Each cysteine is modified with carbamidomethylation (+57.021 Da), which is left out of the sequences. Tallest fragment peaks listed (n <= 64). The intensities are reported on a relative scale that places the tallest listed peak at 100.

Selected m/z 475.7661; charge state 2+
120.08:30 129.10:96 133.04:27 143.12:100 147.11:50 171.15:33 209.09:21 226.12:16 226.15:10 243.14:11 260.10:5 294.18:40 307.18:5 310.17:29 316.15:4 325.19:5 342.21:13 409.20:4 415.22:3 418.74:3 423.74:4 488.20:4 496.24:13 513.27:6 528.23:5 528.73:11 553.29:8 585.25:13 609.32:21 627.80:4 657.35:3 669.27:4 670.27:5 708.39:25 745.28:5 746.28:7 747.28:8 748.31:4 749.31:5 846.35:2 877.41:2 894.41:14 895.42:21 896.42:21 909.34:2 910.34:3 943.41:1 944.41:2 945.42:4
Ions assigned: 120.08 -> immonium F, 129.10 -> y1-H2O, 147.11 -> y1, 226.12 -> b2-NH3, 243.14 -> b2, 294.18 -> y2, 316.15 -> int ISD, 325.19 -> b3-NH3, 342.21 -> b3, 409.20 -> y3, 415.22 -> int VISD, 418.74 -> y7(2+), 496.24 -> y4, 609.32 -> y5, 657.35 -> b6, 708.39 -> y6
What it could be:
1. NKVISDFK (almost certain)
Modifications: none
Elemental formula: C43H71N11O13
Calculated monoisotopic mass: 949.5233 Da
Bonds covered: 7 of 7
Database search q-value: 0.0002
Protein match: ATP-dependent RNA helicase DDX42 (DDX42, Q86XP3)
Location: 538-545
Measured neutral mass: 949.518 Da
Residues the ladder does not order: none

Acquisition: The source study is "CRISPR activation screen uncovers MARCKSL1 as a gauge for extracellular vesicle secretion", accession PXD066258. The sample comes from Homo sapiens. Digestion of the proteins employed trypsin. Fragmented by HCD.